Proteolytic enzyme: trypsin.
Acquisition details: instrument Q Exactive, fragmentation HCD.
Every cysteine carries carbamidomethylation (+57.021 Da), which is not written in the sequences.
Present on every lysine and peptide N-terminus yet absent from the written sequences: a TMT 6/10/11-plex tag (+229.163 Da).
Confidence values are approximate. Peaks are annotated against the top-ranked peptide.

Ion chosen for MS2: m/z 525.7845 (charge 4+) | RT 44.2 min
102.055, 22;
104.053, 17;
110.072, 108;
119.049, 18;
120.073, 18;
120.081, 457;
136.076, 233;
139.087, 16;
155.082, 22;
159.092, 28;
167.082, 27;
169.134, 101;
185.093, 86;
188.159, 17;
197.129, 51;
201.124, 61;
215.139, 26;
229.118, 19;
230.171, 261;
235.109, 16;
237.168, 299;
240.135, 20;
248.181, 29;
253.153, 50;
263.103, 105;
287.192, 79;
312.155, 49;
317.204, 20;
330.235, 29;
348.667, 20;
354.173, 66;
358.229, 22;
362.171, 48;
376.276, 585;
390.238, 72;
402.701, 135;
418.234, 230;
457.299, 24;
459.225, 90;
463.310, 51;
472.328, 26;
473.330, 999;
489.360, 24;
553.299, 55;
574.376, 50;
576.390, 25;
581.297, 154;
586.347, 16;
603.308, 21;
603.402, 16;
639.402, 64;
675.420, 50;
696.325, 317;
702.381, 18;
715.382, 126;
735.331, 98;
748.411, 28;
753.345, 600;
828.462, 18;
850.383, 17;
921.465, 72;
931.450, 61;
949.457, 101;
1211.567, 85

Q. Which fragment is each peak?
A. [(104.053, "M immonium"), (120.081, "F immonium"), (136.076, "Y immonium"), (155.082, "int GP"), (169.134, "int PV-CO"), (197.129, "int PV"), (201.124, "int DL-CO"), (215.139, "int LT"), (229.118, "int DL"), (230.171, "whole tag"), (235.109, "int FD-CO"), (237.168, "y2++"), (263.103, "int FD"), (287.192, "b1"), (362.171, "int VFD"), (376.276, "y1"), (390.238, "a2"), (418.234, "b2"), (459.225, "int PVFD"), (473.330, "y2"), (553.299, "a3"), (574.376, "y3"), (581.297, "b3"), (675.420, "y4"), (696.325, "b4"), (735.331, "b5-H2O"), (753.345, "b5"), (921.465, "a7"), (931.450, "b7-H2O"), (949.457, "b7"), (1211.567, "b9")]

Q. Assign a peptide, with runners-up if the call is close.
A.
- GMYDGPVFDLTTTPK | 99%

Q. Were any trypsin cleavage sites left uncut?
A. The peptide contains none.

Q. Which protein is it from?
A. Dihydropyrimidinase-related protein 3 (DPYSL3, Q14195), residues 497 to 511.